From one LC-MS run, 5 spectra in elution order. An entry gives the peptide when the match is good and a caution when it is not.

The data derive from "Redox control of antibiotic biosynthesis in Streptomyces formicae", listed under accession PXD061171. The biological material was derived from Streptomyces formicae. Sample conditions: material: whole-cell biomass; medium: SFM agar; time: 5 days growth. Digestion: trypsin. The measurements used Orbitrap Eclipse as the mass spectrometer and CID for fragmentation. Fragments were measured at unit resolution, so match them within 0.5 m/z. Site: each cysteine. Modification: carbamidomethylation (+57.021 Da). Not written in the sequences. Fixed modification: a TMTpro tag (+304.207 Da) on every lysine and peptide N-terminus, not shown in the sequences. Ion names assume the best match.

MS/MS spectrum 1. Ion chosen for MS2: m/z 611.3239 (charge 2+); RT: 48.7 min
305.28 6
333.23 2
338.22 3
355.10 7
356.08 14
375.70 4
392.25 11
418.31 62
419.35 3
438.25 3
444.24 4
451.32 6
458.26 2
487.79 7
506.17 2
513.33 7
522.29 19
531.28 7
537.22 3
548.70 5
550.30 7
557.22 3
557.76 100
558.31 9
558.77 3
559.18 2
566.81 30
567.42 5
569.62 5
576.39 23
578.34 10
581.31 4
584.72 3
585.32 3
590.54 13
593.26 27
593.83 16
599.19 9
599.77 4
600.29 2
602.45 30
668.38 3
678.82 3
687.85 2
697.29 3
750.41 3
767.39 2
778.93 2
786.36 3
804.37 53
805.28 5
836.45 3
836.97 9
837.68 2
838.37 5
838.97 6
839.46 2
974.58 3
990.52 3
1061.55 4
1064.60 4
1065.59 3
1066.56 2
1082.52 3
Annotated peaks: none made
ID: no reliable match
Precursor neutral mass: 1220.633 Da

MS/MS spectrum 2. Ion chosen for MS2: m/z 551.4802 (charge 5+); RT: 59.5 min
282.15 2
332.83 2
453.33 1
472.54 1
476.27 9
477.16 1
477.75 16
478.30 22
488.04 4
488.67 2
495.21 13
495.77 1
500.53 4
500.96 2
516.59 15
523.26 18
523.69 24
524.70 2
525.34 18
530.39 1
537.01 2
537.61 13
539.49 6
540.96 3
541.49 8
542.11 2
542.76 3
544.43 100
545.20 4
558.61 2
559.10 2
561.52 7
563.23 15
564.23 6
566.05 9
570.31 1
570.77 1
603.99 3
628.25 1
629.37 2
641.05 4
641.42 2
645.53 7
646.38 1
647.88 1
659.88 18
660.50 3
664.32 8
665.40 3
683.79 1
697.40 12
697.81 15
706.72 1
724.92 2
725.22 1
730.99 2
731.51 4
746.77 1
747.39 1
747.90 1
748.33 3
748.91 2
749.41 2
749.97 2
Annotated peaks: none made
ID: unidentified
Precursor neutral mass: 2752.365 Da

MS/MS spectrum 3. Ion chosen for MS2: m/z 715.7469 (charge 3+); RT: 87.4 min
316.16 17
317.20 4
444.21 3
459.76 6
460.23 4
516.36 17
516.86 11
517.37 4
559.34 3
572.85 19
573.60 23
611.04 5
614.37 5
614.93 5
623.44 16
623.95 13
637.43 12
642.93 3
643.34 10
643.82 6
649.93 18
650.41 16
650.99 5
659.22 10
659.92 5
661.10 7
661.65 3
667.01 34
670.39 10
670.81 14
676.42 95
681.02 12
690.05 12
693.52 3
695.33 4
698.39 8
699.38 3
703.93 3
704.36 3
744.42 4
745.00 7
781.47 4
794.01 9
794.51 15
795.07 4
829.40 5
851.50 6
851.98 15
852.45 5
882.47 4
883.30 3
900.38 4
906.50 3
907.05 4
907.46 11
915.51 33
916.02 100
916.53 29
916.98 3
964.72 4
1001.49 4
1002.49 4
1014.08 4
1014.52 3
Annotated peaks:
- 744.42: y4
- 516.36: y7 2+ +ADT
- 572.85: y8 2+ +L
- 623.44: y9 2+ +T
- 794.51: y13 2+
- 829.40: b5
- 900.38: b6 +A
- 1001.49: b7 +T
- 649.93: y10-H2O 2+
- 670.39: b3-NH3
- 882.47: b6-H2O
- 659.22: y10 2+ or a3
ID: RPEAAATLADTHGVK
Confidence in the match: tentative
Precursor neutral mass: 2144.219 Da

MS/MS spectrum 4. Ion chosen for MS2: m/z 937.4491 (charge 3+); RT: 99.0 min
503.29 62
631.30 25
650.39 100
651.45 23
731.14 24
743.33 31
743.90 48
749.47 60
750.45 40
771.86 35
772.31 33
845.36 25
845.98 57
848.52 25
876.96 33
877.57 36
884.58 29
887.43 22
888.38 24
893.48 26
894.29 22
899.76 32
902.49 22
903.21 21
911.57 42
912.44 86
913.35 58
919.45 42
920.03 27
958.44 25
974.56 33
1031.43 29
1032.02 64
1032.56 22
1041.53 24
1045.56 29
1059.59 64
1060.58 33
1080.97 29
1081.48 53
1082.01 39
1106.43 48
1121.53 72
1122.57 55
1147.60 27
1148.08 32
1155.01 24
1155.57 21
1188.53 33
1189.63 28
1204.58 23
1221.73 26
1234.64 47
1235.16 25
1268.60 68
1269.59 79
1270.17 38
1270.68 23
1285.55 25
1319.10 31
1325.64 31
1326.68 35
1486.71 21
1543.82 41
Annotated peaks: none made
ID: not identified
Precursor neutral mass: 2809.325 Da

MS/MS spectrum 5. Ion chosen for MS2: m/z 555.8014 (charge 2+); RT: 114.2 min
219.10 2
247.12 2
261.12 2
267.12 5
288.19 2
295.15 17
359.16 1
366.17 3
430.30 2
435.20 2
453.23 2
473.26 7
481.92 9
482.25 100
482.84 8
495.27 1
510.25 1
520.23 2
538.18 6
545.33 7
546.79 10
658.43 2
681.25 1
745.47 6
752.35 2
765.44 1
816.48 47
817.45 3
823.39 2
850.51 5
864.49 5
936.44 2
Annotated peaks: none made
ID: no confident match
Precursor neutral mass: 1109.588 Da